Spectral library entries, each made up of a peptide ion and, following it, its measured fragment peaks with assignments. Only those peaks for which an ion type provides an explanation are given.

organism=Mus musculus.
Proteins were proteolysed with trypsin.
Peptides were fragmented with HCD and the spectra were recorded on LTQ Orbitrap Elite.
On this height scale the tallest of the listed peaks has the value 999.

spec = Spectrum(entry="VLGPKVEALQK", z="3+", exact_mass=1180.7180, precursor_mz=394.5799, mz=[185.165, 129.102, 485.290, 541.832, 147.113, 687.403, 456.779, 130.086, 588.335, 258.145, 815.494, 257.161, 213.160, 382.246, 283.177, 459.292, 275.172, 476.778, 388.255, 408.253], I=[999, 936, 925, 522, 384, 380, 314, 246, 244, 241, 200, 182, 176, 165, 147, 137, 125, 109, 83, 77], ion=["a(2)", "y(1)-H2O", "y(9)^2+", "y(10)^2+", "y(1)", "y(6)", "y(8)^2+", "y(1)-NH3", "y(5)", "y(2)-NH3", "y(7)", "y(2)-H2O", "b(2)", "int(GPKV)", "int(GPK)", "y(4)", "y(2)", "y(9)-NH3^2+", "y(3)", "y(7)^2+"])
ID confidence: 99%